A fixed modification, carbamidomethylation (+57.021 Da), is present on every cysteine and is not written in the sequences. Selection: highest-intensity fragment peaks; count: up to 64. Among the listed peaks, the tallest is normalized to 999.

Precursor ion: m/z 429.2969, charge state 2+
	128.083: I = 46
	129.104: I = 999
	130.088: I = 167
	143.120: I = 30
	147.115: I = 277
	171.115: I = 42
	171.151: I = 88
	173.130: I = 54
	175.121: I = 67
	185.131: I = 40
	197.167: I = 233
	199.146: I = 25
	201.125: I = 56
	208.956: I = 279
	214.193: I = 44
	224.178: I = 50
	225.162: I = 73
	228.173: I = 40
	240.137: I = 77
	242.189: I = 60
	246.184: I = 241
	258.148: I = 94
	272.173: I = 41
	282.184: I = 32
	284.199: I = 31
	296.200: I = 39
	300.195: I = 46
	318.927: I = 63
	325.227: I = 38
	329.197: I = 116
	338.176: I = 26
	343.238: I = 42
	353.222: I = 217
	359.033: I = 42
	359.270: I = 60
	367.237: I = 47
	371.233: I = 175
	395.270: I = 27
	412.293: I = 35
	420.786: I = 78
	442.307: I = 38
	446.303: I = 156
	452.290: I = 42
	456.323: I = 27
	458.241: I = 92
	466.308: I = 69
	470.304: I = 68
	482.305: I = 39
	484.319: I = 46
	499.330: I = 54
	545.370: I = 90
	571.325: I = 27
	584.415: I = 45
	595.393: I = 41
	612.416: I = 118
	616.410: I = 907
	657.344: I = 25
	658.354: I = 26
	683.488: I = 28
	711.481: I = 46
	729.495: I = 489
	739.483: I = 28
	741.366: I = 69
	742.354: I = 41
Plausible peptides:
1. KIAVSIVK	very high, 99%
Modifications: none
Elemental formula: C40H76N10O10
Precursor mass error: +5.4 ppm
Bonds covered: 7 of 7
Source protein: Dual specificity mitogen-activated protein kinase kinase 6 (MAP2K6, P52564)
Location: 157-164
Protein's organism: Homo sapiens
Order not shown by the fragments: none
Annotated peaks: 129.104 [y1-H2O], 130.088 [y1-NH3], 143.120 [int. AV-CO], 147.115 [y1], 171.115 [int. AV], 173.130 [int. SI-CO], 185.131 [int. IA], 201.125 [int. SI], 214.193 [a2], 224.178 [b2-H2O], 225.162 [b2-NH3], 228.173 [y2-H2O], 240.137 [int. AVS-H2O], 242.189 [b2], 246.184 [y2], 258.148 [int. AVS], 284.199 [int. IAV], 296.200 [b3-NH3], 300.195 [y6-NH3²⁺], 359.270 [y3], 371.233 [int. IAVS], 395.270 [b4-NH3], 412.293 [b4], 420.786 [precursor-NH3²⁺], 446.303 [y4], 482.305 [b5-NH3], 499.330 [b5], 545.370 [y5], 595.393 [b6-NH3], 612.416 [b6], 616.410 [y6], 683.488 [a7], 711.481 [b7], 729.495 [y7]

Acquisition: Organism: Homo sapiens. Fragmentation was done with HCD.